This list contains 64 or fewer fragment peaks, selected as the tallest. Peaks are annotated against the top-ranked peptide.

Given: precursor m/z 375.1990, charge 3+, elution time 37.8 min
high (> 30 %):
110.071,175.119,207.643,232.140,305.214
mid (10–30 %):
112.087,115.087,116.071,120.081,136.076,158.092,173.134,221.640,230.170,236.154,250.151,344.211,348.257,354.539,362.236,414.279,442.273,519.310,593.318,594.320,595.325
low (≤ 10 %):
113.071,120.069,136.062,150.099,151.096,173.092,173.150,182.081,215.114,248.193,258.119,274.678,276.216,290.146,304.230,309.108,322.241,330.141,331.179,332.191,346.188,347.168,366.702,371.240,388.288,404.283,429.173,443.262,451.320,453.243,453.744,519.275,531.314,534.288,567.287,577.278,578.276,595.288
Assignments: immonium H (110.071), y1 (175.119), tag ion (305.214), y1-NH3 (158.092), b1^2 (221.640), immonium R-NH3 (112.087), b1 (442.273), immonium F (120.081), a1 (414.279), y5 (567.287)
Possible sequences:
1. (+304.21)-HDGSTFR, tentative, 45%
2. none of these, tentative, 55%
Precursor neutral mass: 1122.575 Da

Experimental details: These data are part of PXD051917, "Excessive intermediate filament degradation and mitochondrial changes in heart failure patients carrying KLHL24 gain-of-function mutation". The sample was taken from Homo sapiens. The proteins were cleaved with trypsin. Mass spectrometer Orbitrap Exploris 480, fragmentation HCD.